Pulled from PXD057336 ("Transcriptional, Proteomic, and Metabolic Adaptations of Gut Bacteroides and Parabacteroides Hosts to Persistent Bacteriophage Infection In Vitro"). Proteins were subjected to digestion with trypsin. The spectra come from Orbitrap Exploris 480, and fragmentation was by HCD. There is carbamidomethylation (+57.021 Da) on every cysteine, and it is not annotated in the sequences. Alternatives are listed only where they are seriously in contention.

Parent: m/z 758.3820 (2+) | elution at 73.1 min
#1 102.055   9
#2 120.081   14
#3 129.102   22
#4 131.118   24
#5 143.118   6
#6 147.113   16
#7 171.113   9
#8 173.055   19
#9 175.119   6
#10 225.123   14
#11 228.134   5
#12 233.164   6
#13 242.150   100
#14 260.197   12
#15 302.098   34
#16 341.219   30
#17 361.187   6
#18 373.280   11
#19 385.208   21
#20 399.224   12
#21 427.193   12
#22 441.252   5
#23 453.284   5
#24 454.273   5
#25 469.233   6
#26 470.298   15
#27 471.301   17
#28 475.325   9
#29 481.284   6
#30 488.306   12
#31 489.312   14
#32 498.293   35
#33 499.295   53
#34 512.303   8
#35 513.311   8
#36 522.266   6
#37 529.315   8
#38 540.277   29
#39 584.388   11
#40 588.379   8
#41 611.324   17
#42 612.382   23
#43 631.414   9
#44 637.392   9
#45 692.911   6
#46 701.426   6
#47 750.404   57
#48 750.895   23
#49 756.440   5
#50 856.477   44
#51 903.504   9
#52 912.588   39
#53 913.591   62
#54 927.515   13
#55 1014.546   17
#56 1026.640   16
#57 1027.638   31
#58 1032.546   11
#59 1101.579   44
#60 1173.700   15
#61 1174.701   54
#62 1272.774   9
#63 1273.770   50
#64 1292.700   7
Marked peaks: y8 at 856.48; y11 at 1101.58; b3 at 302.10; y1-H2O at 129.10; b2 at 173.06; y10 at 1014.55; y1 at 147.11; y9 at 927.52; Imm-E at 102.06
ID: GDEISSAPLEEIAGK - almost certain
Mods: none | Chemical formula: C64H106N16O26 | Calculated monoisotopic mass: 1514.7464 Da | Bond coverage: 7 of 14 | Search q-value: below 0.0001 | Precursor neutral mass: 1514.749 Da